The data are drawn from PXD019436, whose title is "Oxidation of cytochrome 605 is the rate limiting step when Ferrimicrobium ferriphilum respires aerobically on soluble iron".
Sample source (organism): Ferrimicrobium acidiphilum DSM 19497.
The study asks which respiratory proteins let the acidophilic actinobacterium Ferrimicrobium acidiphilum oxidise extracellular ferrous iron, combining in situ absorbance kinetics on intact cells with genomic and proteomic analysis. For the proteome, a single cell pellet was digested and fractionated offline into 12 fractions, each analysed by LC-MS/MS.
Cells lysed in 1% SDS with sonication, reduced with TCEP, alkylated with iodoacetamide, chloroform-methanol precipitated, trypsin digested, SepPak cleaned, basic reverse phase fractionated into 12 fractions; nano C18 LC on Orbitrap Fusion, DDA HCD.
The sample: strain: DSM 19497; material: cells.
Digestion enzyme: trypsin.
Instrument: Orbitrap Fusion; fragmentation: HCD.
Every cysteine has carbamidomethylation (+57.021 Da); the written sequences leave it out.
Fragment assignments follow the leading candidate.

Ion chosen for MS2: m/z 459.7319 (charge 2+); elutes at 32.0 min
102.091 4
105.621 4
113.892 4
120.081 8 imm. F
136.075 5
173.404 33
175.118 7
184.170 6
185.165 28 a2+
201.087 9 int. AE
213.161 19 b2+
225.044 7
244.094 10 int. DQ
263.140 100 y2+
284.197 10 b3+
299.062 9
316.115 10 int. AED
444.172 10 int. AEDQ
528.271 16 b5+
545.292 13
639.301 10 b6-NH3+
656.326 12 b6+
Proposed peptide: IVAEDQPF
P(correct): 95%
Next best: n/a
Modified residues: none
Monoisotopic mass: 917.4494 Da
Mass error: -0.2 ppm
Bond coverage: 4 of 7
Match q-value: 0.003
Protein match: Threonine--tRNA ligase (thrZ, A0A0D8FXE8)
Residues: 124-131
Organism: Ferrimicrobium acidiphilum
Peptide ends: one end was not made by the enzyme
Residues whose order the peaks leave open: I1-V2, E4-D5, P7-F8